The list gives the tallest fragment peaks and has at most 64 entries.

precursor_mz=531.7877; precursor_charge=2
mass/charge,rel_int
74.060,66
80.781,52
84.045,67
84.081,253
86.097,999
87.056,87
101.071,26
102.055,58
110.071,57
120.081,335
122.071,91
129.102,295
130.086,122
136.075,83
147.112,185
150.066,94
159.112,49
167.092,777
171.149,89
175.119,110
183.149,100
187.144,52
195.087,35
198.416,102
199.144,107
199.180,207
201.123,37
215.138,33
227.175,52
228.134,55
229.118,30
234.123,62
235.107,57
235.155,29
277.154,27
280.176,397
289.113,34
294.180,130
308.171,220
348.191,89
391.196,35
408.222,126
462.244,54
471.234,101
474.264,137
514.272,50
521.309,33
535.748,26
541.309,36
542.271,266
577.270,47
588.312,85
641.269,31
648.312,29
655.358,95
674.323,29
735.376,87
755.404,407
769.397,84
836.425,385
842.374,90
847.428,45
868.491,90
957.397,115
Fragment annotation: {"86.097": "immonium L/I", "167.092": "a1", "755.404": "y6", "280.176": "a2", "120.081": "immonium F", "129.102": "y1-H2O", "542.271": "b4", "84.081": "immonium K-NH3", "308.171": "b2", "147.112": "y1", "294.180": "y2", "408.222": "y3", "130.086": "y1-NH3", "471.234": "b3", "655.358": "b5", "868.491": "y7", "348.191": "int. IYA", "87.056": "immonium N", "769.397": "b6", "136.075": "immonium Y", "110.071": "immonium H", "235.107": "int. YA", "228.134": "int. IN", "514.272": "a4", "195.087": "b1", "391.196": "y3-NH3", "521.309": "y4", "277.154": "y2-NH3"}
Candidate peptides:
* [Carbamidomethyl]-HIYAINFK (confidence 60%)
* H[Carbamidomethyl]IYAINFK (confidence 30%)
Same sequence; the site is what is uncertain.
Observed mass: 1061.561 Da

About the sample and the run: The biological source of the sample is Schistosoma mansoni. Peptides were generated by digestion with trypsin. The instrument used was Q Exactive HF.